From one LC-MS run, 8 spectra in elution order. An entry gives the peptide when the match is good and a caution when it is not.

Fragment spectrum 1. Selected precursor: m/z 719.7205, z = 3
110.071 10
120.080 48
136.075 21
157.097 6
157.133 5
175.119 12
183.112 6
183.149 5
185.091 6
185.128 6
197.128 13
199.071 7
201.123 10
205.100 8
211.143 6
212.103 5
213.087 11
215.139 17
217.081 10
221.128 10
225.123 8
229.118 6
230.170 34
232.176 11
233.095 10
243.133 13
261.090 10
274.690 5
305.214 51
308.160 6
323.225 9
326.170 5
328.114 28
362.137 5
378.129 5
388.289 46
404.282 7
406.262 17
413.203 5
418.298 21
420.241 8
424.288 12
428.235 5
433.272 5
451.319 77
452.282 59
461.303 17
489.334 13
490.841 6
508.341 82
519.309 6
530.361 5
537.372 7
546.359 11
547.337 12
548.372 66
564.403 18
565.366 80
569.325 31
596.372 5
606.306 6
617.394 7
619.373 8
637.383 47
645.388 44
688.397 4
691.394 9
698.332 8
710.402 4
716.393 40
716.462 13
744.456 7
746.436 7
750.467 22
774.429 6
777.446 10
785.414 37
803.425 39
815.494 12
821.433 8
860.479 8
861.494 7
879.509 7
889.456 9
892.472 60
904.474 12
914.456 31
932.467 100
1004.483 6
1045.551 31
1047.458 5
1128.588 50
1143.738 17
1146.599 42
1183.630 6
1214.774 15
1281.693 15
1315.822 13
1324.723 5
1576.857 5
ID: (tmtpro)-TYFSELTMELEGK(tmtpro) at M+1
Confidence: high
Mods: a TMTpro tag on the N-terminus and a TMTpro tag on K13; Calculated monoisotopic mass: 2155.1368 Da; Bond coverage: 12 of 12
Peak labels: 451.319 (y1), 508.341 (y2), 637.383 (y3), 750.467 (y4), 879.509 (y5), 406.262 (b1), 569.325 (b2), 716.393 (b3), 803.425 (b4), 932.467 (b5), 1045.551 (b6), 1146.599 (b7), 619.373 (y3-H2O), 861.494 (y5-H2O), 785.414 (b4-H2O), 914.456 (b5-H2O), 1128.588 (b7-H2O), 688.397 (a3), 904.474 (a5), 197.128 (int(LT-H2O)), 199.071 (int(SE-H2O)), 205.100 (int(TM-CO)), 215.139 (int(LT)), 217.081 (int(SE)), 225.123 (int(EL-H2O)), 233.095 (int(TM)), 243.133 (int(EL)), 261.090 (int(ME)), 362.137 (int(TME)), 120.080 (F immonium), 136.075 (Y immonium), 305.214 (tag ion)

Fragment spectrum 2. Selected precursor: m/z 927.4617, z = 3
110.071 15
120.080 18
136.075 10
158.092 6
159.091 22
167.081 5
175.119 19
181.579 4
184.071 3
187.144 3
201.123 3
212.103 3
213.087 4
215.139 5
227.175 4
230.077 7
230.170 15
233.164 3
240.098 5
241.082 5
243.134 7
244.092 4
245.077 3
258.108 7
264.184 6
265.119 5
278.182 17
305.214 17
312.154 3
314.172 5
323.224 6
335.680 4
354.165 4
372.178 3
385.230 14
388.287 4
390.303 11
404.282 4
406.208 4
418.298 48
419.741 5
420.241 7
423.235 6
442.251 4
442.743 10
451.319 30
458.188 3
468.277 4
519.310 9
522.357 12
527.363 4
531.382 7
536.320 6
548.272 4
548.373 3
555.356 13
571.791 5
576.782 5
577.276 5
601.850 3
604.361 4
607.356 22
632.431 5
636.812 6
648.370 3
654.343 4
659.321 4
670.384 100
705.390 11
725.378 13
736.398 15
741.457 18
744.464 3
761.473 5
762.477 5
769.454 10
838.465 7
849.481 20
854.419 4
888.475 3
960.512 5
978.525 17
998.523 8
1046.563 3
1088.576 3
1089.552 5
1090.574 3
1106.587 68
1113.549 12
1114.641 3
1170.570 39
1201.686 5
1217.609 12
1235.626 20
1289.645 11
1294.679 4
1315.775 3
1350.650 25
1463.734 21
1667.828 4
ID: (tmtpro)-LHDVNN(deam)DGFLDEQELEALFTR
Confidence: low
Runners-up: (tmtpro)-LHDVN(deam)NDGFLDEQELEALFTR (low)
Peak labels, assuming the first: 175.119 (y1), 423.235 (y3), 536.320 (y4), 607.356 (y5), 736.398 (y6), 849.481 (y7), 978.525 (y8), 1106.587 (y9), 1235.626 (y10), 1350.650 (y11), 1463.734 (y12), 1667.828 (y14), 418.298 (b1), 555.356 (b2), 278.182 (b2^2), 670.384 (b3), 769.454 (b4), 385.230 (b4^2), 442.251 (b5^2), 998.523 (b6), 1113.549 (b7), 1170.570 (b8), 659.321 (b9^2), 158.092 (y1-NH3), 406.208 (y3-NH3), 960.512 (y8-H2O), 1088.576 (y9-H2O), 1089.552 (y9-NH3), 1217.609 (y10-H2O), 548.272 (b7-H2O^2), 576.782 (b8-H2O^2), 577.276 (b8-NH3^2), 390.303 (a1), 527.363 (a2), 741.457 (a4), 215.139 (int(EL-CO)), 230.077 (int(NN(deam))), 240.098 (int(EQ-H2O)), 243.134 (int(EL)), 245.077 (int(DE)), 258.108 (int(EQ)), 314.172 (int(LEA)), 354.165 (int(ELE-H2O)), 372.178 (int(ELE)), 110.071 (H immonium), 120.080 (F immonium), 305.214 (tag ion)

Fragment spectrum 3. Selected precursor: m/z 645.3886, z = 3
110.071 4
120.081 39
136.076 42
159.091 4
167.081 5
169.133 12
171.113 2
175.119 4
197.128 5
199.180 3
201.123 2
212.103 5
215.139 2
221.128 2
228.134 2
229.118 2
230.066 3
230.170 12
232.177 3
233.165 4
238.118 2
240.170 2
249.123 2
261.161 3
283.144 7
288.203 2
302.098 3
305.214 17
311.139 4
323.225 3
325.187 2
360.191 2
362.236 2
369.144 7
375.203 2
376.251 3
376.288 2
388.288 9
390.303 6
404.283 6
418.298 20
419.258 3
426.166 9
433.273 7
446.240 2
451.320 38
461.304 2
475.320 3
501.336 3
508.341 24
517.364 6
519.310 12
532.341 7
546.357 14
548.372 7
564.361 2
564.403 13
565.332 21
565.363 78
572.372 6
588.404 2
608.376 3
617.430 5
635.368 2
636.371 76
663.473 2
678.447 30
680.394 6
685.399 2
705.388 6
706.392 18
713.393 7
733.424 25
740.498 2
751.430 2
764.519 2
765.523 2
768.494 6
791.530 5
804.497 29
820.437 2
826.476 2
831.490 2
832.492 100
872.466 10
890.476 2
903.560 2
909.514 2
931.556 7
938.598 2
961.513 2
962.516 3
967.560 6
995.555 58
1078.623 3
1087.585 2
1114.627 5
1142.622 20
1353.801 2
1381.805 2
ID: (tmtpro)-IM(ox)APVYFILGGK(tmtpro) at M+1
Confidence: high
Mods: a TMTpro tag on the N-terminus, oxidation on M2 and a TMTpro tag on K12; Calculated monoisotopic mass: 1932.1404 Da; Bond coverage: 11 of 11
Peak labels: 451.320 (y1), 508.341 (y2), 565.363 (y3), 678.447 (y4), 791.530 (y5), 938.598 (y6), 418.298 (b1), 565.332 (b2), 636.371 (b3), 733.424 (b4), 832.492 (b5), 995.555 (b6), 1142.622 (b7), 501.336 (b2-CH4SO), 572.372 (b3-CH4SO), 768.494 (b5-CH4SO), 931.556 (b6-CH4SO), 1078.623 (b7-CH4SO), 390.303 (a1), 608.376 (a3), 804.497 (a5), 967.560 (a6), 1114.627 (a7), 169.133 (int(PV-CO)), 171.113 (int(LG)), 197.128 (int(PV)), 228.134 (int(LGG)), 233.165 (int(FI-CO)), 261.161 (int(FI)), 283.144 (int(YF-CO)), 311.139 (int(YF)), 360.191 (int(PVY)), 120.081 (F immonium), 136.076 (Y immonium), 305.214 (tag ion)

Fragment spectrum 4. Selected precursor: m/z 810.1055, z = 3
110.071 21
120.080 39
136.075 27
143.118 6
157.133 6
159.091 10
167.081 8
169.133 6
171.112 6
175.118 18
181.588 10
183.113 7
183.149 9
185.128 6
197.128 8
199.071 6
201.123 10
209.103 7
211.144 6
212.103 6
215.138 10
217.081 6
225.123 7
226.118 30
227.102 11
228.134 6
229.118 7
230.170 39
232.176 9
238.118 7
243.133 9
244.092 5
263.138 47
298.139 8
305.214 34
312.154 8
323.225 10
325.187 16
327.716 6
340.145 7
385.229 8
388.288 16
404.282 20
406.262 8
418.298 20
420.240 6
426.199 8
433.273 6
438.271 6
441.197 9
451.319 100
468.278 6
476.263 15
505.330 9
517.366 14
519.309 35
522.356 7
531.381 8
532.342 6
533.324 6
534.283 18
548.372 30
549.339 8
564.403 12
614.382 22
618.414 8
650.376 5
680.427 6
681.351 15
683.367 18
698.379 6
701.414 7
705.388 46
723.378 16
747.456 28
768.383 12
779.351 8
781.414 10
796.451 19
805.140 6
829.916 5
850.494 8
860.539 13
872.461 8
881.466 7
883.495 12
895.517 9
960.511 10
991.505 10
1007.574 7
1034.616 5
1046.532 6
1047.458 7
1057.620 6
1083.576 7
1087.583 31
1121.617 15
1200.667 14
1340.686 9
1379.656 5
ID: (tmtpro)-TYNIVLGSGQVVLGMDMGLR at M+1
Confidence: medium
Peak labels: 175.118 (y1), 476.263 (y4), 779.351 (y7), 991.505 (y9), 406.262 (b1), 683.367 (b3), 796.451 (b4), 895.517 (b5), 136.075 (Y immonium), 305.214 (tag ion)

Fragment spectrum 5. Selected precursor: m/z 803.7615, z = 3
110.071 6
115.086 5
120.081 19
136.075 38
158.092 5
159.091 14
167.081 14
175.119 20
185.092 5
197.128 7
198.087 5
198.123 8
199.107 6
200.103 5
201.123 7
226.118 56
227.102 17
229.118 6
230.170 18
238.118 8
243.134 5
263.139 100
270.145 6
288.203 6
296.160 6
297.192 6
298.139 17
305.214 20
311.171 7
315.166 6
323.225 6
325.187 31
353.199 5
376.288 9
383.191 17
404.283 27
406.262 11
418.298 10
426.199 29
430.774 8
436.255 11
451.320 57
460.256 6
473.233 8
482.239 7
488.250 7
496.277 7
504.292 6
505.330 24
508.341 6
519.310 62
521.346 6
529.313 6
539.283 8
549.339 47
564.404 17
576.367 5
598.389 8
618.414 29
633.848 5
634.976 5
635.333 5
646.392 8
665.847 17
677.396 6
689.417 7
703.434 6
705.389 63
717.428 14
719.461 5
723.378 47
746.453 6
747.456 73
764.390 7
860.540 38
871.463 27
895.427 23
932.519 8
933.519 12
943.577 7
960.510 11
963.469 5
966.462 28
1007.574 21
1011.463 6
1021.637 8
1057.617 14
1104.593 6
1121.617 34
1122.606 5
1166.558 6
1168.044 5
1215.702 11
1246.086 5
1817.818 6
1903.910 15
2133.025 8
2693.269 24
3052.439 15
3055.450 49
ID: (tmtpro)-TVLELM(ox)NPEAQLPQVYPF
Confidence: high
Mods: a TMTpro tag on the N-terminus and oxidation on M6; Calculated monoisotopic mass: 2408.2622 Da; Bond coverage: 9 of 17
Peak labels: 263.139 (y2), 426.199 (y3), 406.262 (b1), 505.330 (b2), 618.414 (b3), 747.456 (b4), 860.540 (b5), 1007.574 (b6), 1121.617 (b7), 943.577 (b6-CH4SO), 1057.617 (b7-CH4SO), 1104.593 (b7-NH3), 719.461 (a4), 298.139 (int(PEA)), 325.187 (int(PQV)), 488.250 (int(PQVY)), 539.283 (int(PEAQL)), 120.081 (F immonium), 136.075 (Y immonium), 305.214 (tag ion)

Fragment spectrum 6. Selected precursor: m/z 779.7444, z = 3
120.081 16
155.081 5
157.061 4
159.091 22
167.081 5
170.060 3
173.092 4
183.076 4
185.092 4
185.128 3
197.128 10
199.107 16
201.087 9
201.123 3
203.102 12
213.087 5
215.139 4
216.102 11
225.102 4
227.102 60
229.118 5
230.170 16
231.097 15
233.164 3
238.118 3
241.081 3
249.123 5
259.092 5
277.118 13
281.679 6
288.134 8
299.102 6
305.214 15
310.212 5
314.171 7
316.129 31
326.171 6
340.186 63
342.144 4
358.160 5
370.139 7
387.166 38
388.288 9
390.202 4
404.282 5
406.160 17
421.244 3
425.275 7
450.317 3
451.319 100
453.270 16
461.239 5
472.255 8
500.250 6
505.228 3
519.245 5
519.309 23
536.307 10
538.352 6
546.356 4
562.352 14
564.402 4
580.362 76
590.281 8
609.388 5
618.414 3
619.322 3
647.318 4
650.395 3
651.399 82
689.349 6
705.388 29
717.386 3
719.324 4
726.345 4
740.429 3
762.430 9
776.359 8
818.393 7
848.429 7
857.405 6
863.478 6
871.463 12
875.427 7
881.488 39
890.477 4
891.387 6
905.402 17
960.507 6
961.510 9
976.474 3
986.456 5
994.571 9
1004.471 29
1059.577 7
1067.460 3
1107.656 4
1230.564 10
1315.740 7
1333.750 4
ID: WEALFEEVPELLTEAEK(tmtpro)
Confidence: high
Mods: a TMTpro tag on K17; Calculated monoisotopic mass: 2336.2112 Da; Bond coverage: 13 of 16
Peak labels: 451.319 (y1), 580.362 (y2), 651.399 (y3), 881.488 (y5), 994.571 (y6), 1107.656 (y7), 1333.750 (y9), 316.129 (b2), 387.166 (b3), 500.250 (b4), 647.318 (b5), 776.359 (b6), 905.402 (b7), 1004.471 (b8), 1230.564 (b10), 562.352 (y2-H2O), 281.679 (y2-H2O^2), 762.430 (y4-H2O), 863.478 (y5-H2O), 1315.740 (y9-H2O), 986.456 (b8-H2O), 288.134 (a2), 472.255 (a4), 619.322 (a5), 976.474 (a8), 173.092 (int(EA-CO)), 183.076 (int(EA-H2O)), 185.128 (int(AL)), 197.128 (int(VP)), 199.107 (int(PE-CO)), 201.087 (int(EA)), 201.123 (int(EV-CO)), 203.102 (int(TE-CO)), 213.087 (int(TE-H2O)), 215.139 (int(LT)), 227.102 (int(PE)), 229.118 (int(EV)), 231.097 (int(TE)), 241.081 (int(EE-H2O)), 249.123 (int(FE-CO)), 259.092 (int(EE)), 277.118 (int(FE)), 314.171 (int(EAL)), 326.171 (int(EVP)), 340.186 (int(PEL)), 358.160 (int(EEV)), 390.202 (int(LFE)), 406.160 (int(FEE)), 453.270 (int(PELL)), 461.239 (int(EALF)), 505.228 (int(FEEV)), 519.245 (int(LFEE)), 120.081 (F immonium), 159.091 (W immonium), 305.214 (tag ion)

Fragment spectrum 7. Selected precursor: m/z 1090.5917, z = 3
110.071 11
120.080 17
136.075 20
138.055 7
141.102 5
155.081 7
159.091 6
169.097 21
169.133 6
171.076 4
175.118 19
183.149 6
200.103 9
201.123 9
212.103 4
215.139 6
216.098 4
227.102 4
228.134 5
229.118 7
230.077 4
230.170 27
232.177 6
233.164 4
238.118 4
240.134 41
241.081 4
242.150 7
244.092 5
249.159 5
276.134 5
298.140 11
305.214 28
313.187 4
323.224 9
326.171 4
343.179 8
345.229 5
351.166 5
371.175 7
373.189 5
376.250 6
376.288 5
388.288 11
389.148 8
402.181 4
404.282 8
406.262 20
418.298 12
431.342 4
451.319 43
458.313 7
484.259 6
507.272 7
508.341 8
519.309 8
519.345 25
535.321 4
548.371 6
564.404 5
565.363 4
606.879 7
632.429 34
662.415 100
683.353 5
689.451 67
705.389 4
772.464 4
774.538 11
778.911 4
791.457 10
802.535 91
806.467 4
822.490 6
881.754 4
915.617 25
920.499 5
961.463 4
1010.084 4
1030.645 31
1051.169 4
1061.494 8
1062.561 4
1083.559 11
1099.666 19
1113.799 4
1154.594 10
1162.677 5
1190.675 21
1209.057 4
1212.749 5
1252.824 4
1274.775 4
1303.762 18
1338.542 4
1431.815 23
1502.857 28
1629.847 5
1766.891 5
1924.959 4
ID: (tmtpro)-TLLGIIDC(cam)IQAPAAMLQAYEEPGGK(tmtpro) at M+2
Confidence: fairly high
Runners-up: (tmtpro)-TLLGIIDC(cam)IQAPAAMLQ(deam)AYEEPGGK(tmtpro) at M+1 (very low)
Mods: a TMTpro tag on the N-terminus, carbamidomethylation on C8 and a TMTpro tag on K25; Calculated monoisotopic mass: 3266.7540 Da; Bond coverage: 19 of 24
Peak labels, assuming the first: 451.319 (y1), 508.341 (y2), 565.363 (y3), 662.415 (y4), 791.457 (y5), 920.499 (y6), 1083.559 (y7), 1154.594 (y8), 406.262 (b1), 519.345 (b2), 632.429 (b3), 689.451 (b4), 802.535 (b5), 915.617 (b6), 1030.645 (b7), 1190.675 (b8), 1303.762 (b9), 1431.815 (b10), 1502.857 (b11), 774.538 (a5), 1162.677 (a8), 141.102 (int(AP-CO)), 155.081 (int(PG)), 169.097 (int(AP)), 200.103 (int(QA)), 201.123 (int(ID-CO)), 212.103 (int(PGG)), 227.102 (int(EP)), 229.118 (int(ID)), 240.134 (int(APA)), 242.150 (int(IQ)), 313.187 (int(IQA)), 371.175 (int(PAAM)), 373.189 (int(MLQ)), 389.148 (int(IDC(cam))), 402.181 (int(C(cam)IQ)), 484.259 (int(PAAML)), 136.075 (Y immonium), 305.214 (tag ion)

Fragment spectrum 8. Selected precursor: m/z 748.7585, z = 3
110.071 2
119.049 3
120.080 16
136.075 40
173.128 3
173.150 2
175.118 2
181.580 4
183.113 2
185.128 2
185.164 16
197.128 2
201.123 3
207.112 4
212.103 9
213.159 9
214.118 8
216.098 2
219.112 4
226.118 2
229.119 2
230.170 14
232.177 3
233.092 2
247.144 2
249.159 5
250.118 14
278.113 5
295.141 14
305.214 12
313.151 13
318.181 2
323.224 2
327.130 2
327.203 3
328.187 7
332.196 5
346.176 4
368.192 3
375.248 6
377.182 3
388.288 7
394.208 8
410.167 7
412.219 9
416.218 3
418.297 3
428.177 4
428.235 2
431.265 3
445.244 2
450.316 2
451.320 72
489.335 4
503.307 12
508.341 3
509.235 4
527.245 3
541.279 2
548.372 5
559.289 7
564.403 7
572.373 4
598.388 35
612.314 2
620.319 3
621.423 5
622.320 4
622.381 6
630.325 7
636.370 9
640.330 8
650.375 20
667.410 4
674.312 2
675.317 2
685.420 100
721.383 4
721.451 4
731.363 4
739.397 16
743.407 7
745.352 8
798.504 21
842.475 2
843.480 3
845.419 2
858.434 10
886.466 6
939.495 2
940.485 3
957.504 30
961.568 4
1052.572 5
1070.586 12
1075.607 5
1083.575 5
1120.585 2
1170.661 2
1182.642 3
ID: VLDPNTVFALVNYISFK(tmtpro)
Confidence: high
Mods: a TMTpro tag on K17; Calculated monoisotopic mass: 2243.2526 Da; Bond coverage: 13 of 16
Peak labels: 451.320 (y1), 598.388 (y2), 685.420 (y3), 798.504 (y4), 961.568 (y5), 1075.607 (y6), 213.159 (b2), 328.187 (b3), 640.330 (b6), 739.397 (b7), 886.466 (b8), 957.504 (b9), 1070.586 (b10), 667.410 (y3-H2O), 622.320 (b6-H2O), 721.383 (b7-H2O), 939.495 (b9-H2O), 940.485 (b9-NH3), 1052.572 (b10-H2O), 185.164 (a2), 173.128 (int(TV-CO)), 183.113 (int(TV-H2O)), 185.128 (int(AL)), 201.123 (int(TV)), 212.103 (int(PN)), 214.118 (int(VN)), 216.098 (int(NT)), 219.112 (int(FA)), 229.119 (int(LD)), 247.144 (int(VF)), 250.118 (int(NY-CO)), 278.113 (int(NY)), 295.141 (int(PNT-H2O)), 313.151 (int(PNT)), 318.181 (int(VFA)), 327.130 (int(DPN)), 327.203 (int(LVN)), 332.196 (int(FAL)), 377.182 (int(VNY)), 412.219 (int(PNTV)), 428.177 (int(DPNT)), 431.265 (int(VFAL)), 559.289 (int(PNTVF)), 630.325 (int(PNTVFA)), 120.080 (F immonium), 136.075 (Y immonium), 305.214 (tag ion)

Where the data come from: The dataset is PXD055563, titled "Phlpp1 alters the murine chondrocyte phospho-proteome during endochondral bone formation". Source organism: Mus musculus. The protease used was trypsin. Mass spectrometer: Orbitrap Fusion Lumos.